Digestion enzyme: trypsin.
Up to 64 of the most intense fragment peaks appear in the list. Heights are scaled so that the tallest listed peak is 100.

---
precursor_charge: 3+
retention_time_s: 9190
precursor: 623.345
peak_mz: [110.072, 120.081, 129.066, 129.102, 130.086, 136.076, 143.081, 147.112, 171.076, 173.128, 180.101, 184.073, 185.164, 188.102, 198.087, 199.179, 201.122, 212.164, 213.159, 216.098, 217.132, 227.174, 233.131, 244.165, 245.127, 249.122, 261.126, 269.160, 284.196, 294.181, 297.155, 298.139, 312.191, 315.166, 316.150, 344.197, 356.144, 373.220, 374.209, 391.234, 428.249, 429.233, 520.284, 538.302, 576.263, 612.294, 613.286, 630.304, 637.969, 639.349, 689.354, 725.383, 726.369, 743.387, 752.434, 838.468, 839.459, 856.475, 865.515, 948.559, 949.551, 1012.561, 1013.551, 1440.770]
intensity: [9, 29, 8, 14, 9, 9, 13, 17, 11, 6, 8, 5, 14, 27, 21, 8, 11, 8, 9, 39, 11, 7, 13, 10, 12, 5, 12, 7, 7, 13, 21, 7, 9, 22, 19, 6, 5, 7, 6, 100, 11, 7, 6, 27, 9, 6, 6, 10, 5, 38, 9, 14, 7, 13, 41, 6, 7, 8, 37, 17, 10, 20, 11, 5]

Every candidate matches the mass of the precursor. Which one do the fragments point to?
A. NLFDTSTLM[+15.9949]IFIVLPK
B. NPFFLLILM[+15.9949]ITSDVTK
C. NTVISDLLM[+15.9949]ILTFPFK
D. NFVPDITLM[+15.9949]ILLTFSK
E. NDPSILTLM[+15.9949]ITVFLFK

NTVISDLLM[+15.9949]ILTFPFK, option C. Number of matched b and y ions: 2 for A, 1 for B, 15 for C, 1 for D and 2 for E.

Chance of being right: 0.99
Fragment assignments:
Imm-F	120.081
y1-H2O	129.102
y1-NH3	130.086
y1	147.112
int TV-CO	173.128
int VI-CO	185.164
a2	188.102
b2-H2O	198.087
int LL-CO	199.179
int TV	201.122
int VI	213.159
b2	216.098
int FP-CO	217.132
int LL	227.174
int LM[+15.9949]-CO	233.131
int FP	245.127
int TF	249.122
int LM[+15.9949]	261.126
y2	294.181
b3-H2O	297.155
b3-NH3	298.139
b3	315.166
int ISD	316.150
y3-H2O	373.220
y3-NH3	374.209
y3	391.234
b4	428.249
int ISDL	429.233
y4	538.302
b6-H2O	612.294
b6-NH3	613.286
b6	630.304
y5	639.349
b7-H2O	725.383
b7-NH3	726.369
b7	743.387
y6	752.434
b8-H2O	838.468
b8	856.475
y7	865.515
y8-CH4SO	948.559
y8	1012.561
y12	1440.770